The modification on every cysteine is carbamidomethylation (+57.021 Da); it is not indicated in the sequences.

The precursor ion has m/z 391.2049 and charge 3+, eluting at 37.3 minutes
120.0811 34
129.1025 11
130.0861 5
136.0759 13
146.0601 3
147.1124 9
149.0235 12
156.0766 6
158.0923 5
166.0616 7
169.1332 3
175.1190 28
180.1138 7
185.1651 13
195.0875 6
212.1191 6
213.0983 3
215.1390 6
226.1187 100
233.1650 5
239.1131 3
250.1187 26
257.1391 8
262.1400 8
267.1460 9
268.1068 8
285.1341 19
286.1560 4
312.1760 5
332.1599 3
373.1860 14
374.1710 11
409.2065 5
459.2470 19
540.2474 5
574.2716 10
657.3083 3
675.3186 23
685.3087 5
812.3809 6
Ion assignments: 175.12 (y1 +R), 312.18 (y2 +H), 459.25 (y3 +F), 574.27 (y4 +D), 675.32 (y5 +T), 812.38 (y6 +H), 158.09 (y1-NH3), 657.31 (y5-H2O), 185.17 (a2), 120.08 (imm(F))
Peptide call: VLFHTDFHR, 99%
Modifications: none
Calculated monoisotopic mass: 1170.5934 Da
Mass error: -0.5 ppm
Intensity explained: 30%
Cleavages seen: 6 of 8
From protein: Adenylate cyclase-like protein (PMI2360, B4EW48)
Location: 119-127
Organism: Proteus mirabilis
Precursor neutral mass: 1170.593 Da
Order not shown by the fragments: V1-F3

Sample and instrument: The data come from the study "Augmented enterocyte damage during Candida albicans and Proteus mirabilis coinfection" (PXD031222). Species in the dataset: Candida albicans and Proteus mirabilis HI4320. The sample: strain: HI4320; medium: KBM cell culture medium; treatment: none (unconditioned medium); time: 5 h. Cleaved with trypsin. The data come from Q Exactive HF.